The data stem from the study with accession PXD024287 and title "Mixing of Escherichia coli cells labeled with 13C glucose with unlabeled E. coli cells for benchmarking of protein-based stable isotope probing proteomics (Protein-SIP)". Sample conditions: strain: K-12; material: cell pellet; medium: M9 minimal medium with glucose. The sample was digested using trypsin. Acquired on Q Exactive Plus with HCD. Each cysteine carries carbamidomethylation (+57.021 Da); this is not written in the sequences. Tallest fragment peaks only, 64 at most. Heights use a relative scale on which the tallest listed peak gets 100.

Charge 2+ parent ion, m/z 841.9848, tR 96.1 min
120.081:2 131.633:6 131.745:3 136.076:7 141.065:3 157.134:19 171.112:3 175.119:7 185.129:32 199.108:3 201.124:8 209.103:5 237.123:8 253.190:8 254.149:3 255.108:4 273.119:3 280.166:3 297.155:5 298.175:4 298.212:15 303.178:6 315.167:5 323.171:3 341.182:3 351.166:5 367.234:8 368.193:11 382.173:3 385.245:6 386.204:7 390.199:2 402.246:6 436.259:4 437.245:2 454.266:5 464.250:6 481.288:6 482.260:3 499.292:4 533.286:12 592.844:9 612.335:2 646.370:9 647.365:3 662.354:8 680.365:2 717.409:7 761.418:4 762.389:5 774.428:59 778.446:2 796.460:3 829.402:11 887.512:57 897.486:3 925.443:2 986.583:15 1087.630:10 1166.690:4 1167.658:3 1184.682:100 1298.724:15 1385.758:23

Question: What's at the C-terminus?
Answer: Residue: arginine (R).

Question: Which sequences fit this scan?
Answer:
  ALISNPTVIGAIMVQR, probability 99%

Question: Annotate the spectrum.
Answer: y1+ (175.119), y2+ (303.178), y3+ (402.246), y4+ (533.286), y5+ (646.370), y6+ (717.409), y7+ (774.428), y8+ (887.512), y9+ (986.583), y10+ (1087.630), y11+ (1184.682), y11++ (592.844), y12+ (1298.724), y13+ (1385.758), b2+ (185.129), b3+ (298.212), b4+ (385.245), b5+ (499.292), b8+ (796.460), y11-NH3+ (1167.658), b4-H2O+ (367.234), b5-NH3+ (482.260), b7-NH3+ (680.365), b8-H2O+ (778.446), a2+ (157.134), IG internal (171.112), PT internal (199.108), IS internal (201.124), PTV-H2O internal (280.166), ISN-H2O internal (297.155), PTV internal (298.175), ISN internal (315.167)

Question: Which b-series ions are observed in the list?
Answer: b2, b3, b4, b5 and b8.

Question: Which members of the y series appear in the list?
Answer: y1, y2, y3, y4, y5, y6, y7, y8, y9, y10, y11, y12 and y13.

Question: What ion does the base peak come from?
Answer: The annotation at m/z 1184.682 is y11+, which stands for the last 11 residues (PTVIGAIMVQR), charge 1+.